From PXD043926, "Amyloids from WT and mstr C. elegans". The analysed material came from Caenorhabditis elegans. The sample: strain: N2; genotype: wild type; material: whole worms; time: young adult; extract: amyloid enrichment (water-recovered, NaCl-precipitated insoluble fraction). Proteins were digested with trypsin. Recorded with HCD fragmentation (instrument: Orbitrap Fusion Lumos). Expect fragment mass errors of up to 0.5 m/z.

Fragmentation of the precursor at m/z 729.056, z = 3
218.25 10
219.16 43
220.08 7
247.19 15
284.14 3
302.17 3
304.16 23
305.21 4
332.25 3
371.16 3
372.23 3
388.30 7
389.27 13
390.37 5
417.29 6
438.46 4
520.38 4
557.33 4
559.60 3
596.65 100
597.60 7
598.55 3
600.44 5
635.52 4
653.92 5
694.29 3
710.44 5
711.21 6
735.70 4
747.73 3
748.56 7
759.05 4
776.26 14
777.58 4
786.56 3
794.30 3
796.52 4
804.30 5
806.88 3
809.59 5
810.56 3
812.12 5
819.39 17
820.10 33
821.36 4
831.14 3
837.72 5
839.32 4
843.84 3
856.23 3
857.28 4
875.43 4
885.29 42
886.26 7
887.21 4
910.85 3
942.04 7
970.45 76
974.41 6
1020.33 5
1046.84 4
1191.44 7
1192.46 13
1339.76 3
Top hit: FVGLMSMIDPPRAAVPDAVAK 99%
Mods: none
Formula: C98H161N25O27S2
Monoisotopic mass: 2184.1435 Da
Bond coverage: 11 of 20
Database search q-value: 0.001
Protein: Sodium/potassium-transporting ATPase subunit alpha (eat-6, Q27461)
Location: 558-578
Species: Caenorhabditis elegans
Stretches of unproven order: F1-V2, P10-V15, P16-D17, A18-V19, A20-K21
Marked peaks: y2 at 218.25, a2 at 219.16, b2 at 247.19, b3 at 304.16, y4 at 388.30, a4 at 389.27, b4 at 417.29, a5 at 520.38, y12^2+ at 596.65, y6 at 600.44, y13^2+ at 653.92, y14^2+ at 710.44, y15^2+ at 776.26, y16^2+ at 819.39, y17^2+ at 885.29, y19^2+ at 970.45